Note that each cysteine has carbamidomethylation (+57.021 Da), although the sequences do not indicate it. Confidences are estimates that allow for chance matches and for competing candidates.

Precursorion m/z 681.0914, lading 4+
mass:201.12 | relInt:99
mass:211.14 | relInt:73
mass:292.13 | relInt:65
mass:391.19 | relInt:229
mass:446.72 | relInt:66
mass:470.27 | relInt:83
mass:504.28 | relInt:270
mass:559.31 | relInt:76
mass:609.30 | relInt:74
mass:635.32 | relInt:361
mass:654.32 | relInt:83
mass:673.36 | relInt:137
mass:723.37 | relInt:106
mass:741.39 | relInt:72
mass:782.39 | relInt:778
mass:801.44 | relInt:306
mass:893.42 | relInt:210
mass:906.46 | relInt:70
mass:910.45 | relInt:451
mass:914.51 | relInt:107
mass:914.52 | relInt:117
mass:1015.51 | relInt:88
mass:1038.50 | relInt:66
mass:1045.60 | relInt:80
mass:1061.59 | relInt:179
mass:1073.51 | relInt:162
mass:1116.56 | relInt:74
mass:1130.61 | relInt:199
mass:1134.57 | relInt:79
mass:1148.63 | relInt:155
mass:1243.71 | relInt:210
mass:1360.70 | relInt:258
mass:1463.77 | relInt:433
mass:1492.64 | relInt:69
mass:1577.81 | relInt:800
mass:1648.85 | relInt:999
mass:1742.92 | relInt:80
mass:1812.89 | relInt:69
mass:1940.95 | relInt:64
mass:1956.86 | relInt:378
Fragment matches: 391.19: y3+ +TDR, 504.28: y4+ +L, 635.32: y5+ +M, 782.39: y6+ +F, 910.45: y7+ +Q, 1073.51: y8+ +Y, 470.27: b4+, 801.44: b7+ +PPH, 914.52: b8+ +I, 1061.59: b9+ +F, 1148.63: b10+ +S, 1463.77: b13+ +ISD, 1577.81: b14+ +N, 1648.85: b15+ +A, 906.46: b16++ +Y, 893.42: y7-NH3+, 446.72: y7-H2O++, 1130.61: b10-H2O+, 1243.71: b11-H2O+, 723.37: b13-H2O++, 201.12: int(SI), 292.13: int(YQ)
Top hit: RIEAPPHIFSISDNAYQFMLTDR
Reliability: very strong
PTMs: none | Calculated monoisotopic mass: 2720.3381 Da | Error: -0.6 ppm | Backbone bonds with an ion: 13 of 22 | Neutral mass: 2720.336 Da

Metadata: The analysed material came from Danio rerio. The sample: material: regenerating mandible tissue. Protein cleavage by trypsin. Recorded on Q Exactive HF. Note that fragments of known charge are reported as if singly charged.